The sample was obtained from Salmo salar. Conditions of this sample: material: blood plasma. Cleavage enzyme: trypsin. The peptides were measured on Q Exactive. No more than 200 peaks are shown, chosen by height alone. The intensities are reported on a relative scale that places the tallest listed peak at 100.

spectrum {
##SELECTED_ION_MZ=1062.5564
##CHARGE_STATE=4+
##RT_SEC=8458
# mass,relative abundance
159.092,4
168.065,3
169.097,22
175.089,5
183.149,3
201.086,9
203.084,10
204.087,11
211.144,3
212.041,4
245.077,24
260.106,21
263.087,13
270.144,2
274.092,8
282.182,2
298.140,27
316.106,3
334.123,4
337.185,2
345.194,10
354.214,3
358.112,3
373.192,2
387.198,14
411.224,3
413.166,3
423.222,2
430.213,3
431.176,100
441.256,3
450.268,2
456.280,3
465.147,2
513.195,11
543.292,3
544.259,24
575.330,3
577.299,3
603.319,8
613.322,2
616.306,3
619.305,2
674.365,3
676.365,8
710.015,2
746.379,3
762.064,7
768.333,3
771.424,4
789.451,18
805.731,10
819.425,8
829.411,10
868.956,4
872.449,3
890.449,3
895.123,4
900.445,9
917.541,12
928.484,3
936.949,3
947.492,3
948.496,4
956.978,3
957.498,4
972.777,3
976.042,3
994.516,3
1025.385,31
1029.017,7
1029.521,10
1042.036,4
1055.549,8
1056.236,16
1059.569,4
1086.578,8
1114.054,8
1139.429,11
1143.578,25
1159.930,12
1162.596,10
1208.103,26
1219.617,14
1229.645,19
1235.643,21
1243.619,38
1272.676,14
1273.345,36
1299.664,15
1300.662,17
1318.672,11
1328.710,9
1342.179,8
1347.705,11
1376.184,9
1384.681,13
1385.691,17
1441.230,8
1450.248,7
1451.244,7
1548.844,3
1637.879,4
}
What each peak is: 263.087 is y2 +ED | 334.123 is y3 +A | 431.176 is y4 +P | 544.259 is y5 +L | 771.424 is y7 +KV | 1162.596 is y10 +YLD | 1235.643 is y32^3 | 1273.345 is y33^3 +L | 203.084 is b2 +MA | 260.106 is b3 +G | 373.192 is b4 +L | 430.213 is b5 +G | 543.292 is b6 +L | 900.445 is b9 +YGH | 1318.672 is b12 +YVR | 872.449 is b24^3 | 245.077 is y2-18 | 413.166 is y4-18 | 1300.662 is b12-18 | 175.089 is a2 | 345.194 is a4 | 282.182 is internal LPA | 298.140 is internal PAE | 411.224 is internal LPAE | 456.280 is internal LDKV
Interpretation: MAGLGLYGHYVRPHVGTYLDEAITSIK[Carbamyl]VYLDKVLPAED, probability 0.25
Measured neutral mass: 4246.196 Da